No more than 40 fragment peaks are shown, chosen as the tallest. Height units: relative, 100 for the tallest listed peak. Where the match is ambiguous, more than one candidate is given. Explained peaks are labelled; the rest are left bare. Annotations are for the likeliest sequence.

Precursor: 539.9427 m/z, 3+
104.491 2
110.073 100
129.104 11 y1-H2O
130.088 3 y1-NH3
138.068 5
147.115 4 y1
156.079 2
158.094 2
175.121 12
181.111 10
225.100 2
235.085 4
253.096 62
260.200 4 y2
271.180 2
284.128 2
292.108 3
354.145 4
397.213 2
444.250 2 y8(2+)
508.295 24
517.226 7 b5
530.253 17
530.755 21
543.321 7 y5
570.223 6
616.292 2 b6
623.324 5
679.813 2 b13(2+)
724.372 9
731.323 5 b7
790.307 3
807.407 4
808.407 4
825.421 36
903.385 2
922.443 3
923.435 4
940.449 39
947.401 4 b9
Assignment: RMGGDVDSEKPGEIK, fairly high, 90%
Monoisotopic mass: 1616.7828 Da; Neutral mass: 1616.806 Da

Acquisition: Experimental condition: material: bacterial cells; medium: meat simulation medium; time: exponential growth phase. Enzyme: trypsin. MS2 spectra: HCD, acquired on Q Exactive HF-X.